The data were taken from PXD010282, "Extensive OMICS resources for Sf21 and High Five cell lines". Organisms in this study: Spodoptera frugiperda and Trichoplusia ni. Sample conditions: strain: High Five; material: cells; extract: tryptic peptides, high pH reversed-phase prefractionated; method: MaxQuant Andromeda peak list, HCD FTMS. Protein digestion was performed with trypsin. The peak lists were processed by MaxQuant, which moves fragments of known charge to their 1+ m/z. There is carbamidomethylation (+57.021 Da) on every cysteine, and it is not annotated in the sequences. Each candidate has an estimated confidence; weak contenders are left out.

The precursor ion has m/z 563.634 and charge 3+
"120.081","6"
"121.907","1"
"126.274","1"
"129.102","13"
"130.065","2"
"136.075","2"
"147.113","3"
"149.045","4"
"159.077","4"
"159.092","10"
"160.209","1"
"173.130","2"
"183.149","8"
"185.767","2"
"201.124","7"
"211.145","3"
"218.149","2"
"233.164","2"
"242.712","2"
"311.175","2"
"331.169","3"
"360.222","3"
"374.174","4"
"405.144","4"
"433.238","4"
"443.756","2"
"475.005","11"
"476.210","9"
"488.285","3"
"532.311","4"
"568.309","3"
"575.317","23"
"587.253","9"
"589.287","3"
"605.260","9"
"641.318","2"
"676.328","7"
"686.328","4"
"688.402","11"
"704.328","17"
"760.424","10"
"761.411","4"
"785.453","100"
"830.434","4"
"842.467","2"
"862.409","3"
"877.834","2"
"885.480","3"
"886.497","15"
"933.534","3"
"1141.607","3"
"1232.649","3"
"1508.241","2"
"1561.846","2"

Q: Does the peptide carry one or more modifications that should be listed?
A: Modifications to report: none.

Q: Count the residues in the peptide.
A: A total of 17 residues.

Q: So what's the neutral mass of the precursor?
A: Using (m/z − 1.00728) × 3, the mass is 1687.880 Da.

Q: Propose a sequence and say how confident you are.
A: TGMDSLVVTPISQAAAK
Conf.: 99%

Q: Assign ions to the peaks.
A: 129.102: y1-H2O | 147.113: y1 | 159.077: b2 | 183.149: internal PI-CO | 201.124: y2-NH3 | 211.145: internal PI | 218.149: y2 | 360.222: y4 | 405.144: b4 | 443.756: y9++ | 488.285: y5 | 568.309: internal PISQAA | 575.317: y6 | 587.253: b6-H2O | 605.260: b6 | 686.328: b7-H2O | 688.402: y7 | 704.328: b7 | 785.453: y8 | 886.497: y9

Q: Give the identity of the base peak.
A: Peak m/z 785.453 -> y8: the last 8 residues (PISQAAAK), charge 1+.

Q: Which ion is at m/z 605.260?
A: The peak at m/z 605.260 is the ion b6, which here means the first 6 residues (TGMDSL), charge 1+.

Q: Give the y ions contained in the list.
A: y1, y2, y4, y5, y6, y7, y8 and y9.